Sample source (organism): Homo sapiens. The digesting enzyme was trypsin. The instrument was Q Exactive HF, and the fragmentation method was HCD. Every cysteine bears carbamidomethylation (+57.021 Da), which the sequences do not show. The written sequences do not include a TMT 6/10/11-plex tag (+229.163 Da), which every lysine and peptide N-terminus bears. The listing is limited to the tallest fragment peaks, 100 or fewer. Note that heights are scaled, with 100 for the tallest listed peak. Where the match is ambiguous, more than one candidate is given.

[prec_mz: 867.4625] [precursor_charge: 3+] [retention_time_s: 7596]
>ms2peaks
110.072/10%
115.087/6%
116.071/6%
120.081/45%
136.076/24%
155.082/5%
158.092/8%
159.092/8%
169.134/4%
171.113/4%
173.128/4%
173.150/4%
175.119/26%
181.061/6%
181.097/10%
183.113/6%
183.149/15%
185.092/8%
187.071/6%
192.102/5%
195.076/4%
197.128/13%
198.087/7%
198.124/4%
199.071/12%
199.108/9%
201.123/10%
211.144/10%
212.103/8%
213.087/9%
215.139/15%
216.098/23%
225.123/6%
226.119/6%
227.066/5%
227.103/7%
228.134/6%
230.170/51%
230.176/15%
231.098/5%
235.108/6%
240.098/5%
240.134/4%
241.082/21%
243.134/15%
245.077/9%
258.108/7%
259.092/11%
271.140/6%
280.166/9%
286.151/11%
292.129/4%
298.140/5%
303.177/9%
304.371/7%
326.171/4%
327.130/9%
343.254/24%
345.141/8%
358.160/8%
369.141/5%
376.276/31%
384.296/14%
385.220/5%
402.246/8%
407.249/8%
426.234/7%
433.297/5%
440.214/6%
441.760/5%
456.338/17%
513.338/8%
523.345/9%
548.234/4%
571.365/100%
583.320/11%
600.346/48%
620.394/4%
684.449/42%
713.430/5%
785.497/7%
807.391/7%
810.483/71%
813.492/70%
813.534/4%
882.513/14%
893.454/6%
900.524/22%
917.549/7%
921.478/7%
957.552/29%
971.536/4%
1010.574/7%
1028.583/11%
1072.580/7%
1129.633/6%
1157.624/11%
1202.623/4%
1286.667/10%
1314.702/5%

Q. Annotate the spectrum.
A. 175.12 = y1+ | 303.18 = y2+ | 402.25 = y3+ | 600.35 = y5+ | 713.43 = y6+ | 810.48 = y7+ | 957.55 = y8+ | 1072.58 = y9+ | 1314.70 = y11+ | 343.25 = b1+ | 456.34 = b2+ | 571.37 = b3+ | 684.45 = b4+ | 813.49 = b5+ | 900.52 = b6+ | 1028.58 = b7+ | 1157.62 = b8+ | 1286.67 = b9+ | 158.09 = y1-NH3+ | 286.15 = y2-NH3+ | 385.22 = y3-NH3+ | 583.32 = y5-NH3+ | 882.51 = b6-H2O+ | 1010.57 = b7-H2O+ | 785.50 = a5+ | 1129.63 = a8+ | 171.11 = internal PT-CO | 173.13 = internal TV-CO | 181.10 = internal PT-H2O | 183.11 = internal TV-H2O | 183.15 = internal PL-CO | 198.09 = internal SQ-H2O | 199.11 = internal PT | 201.12 = internal TV | 211.14 = internal PL | 215.14 = internal IE-CO | 216.10 = internal SQ | 225.12 = internal IE-H2O | 227.07 = internal ED-H2O | 228.13 = internal VQ | 231.10 = internal EE-CO | 240.10 = internal QE-H2O | 241.08 = internal EE-H2O | 243.13 = internal IE | 245.08 = internal ED | 258.11 = internal QE | 259.09 = internal EE | 327.13 = internal ESQ-H2O | 345.14 = internal ESQ | 358.16 = internal DIE | 426.23 = internal PTVQ | 120.08 = immonium F | 230.17 = whole tag

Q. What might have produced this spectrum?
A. LLDIESQEELEDFPLPTVQR (confidence 99%)

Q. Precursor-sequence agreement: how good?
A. Theoretical m/z 867.4601; mass error +2.8 ppm.

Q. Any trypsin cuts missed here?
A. It has none.